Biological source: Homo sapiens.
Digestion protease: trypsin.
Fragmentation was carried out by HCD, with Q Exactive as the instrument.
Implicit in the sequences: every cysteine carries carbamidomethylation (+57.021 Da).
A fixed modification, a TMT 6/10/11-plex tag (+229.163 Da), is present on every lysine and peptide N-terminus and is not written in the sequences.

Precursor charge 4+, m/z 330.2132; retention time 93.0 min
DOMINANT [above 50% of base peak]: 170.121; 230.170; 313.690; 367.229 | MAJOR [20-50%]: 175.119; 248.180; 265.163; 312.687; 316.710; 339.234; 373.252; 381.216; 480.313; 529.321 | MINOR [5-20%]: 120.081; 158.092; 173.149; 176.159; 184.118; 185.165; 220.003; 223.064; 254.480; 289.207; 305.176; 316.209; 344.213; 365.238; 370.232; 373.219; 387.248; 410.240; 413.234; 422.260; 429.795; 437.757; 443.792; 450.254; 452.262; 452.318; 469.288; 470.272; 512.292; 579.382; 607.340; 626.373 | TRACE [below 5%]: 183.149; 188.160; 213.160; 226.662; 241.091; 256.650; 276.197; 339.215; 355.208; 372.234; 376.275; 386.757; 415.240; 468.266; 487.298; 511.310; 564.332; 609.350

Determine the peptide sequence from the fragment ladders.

Precursor: m/z 330.2132; charge: 4+; neutral mass: 1316.824 Da.

For the y series, read from the C-terminus and start from water plus a proton (19.018):
y1 175.119: +156.101 = R
y(n) 529.321: +354.202 = an open gap
y(n) 626.373: +97.052 = P
Difference between MH+ and the last y ion: 691.46 = an open gap

Series: b; read from: N-terminus; start: a proton (1.007):
b1 367.229: +366.222 = H with the terminal +229.16
b2 480.313: +113.084 = L/I
b3 579.382: +99.069 = V

The complement of y 626.373 lies 113.08 from b 579.382: L/I

Putting the steps together: HLVLP<gap 354.202>R. This is not a full sequence. Mass does not tell L from I, so L stands for either.

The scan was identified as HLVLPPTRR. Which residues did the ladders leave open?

PTR accounts for the 354.202 gap (calc. 354.202).
Peptide mass: 1316.824 Da (calculated).

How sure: 99%
Ion assignments: [(158.092, "y1-NH3"), (175.119, "y1"), (184.118, "b1^2+"), (185.165, "int LV-CO"), (213.160, "int LV"), (230.170, "intact tag"), (256.650, "y4-NH3^2+"), (265.163, "y4^2+"), (305.176, "y5-NH3^2+"), (313.690, "y5^2+"), (339.234, "a1"), (355.208, "int PTR"), (367.229, "b1"), (370.232, "y6^2+"), (415.240, "y3-NH3"), (443.792, "b6^2+"), (452.262, "int PPTR"), (452.318, "a2"), (480.313, "b2"), (511.310, "y4-H2O"), (512.292, "y4-NH3"), (529.321, "y4"), (579.382, "b3"), (609.350, "y5-NH3"), (626.373, "y5")]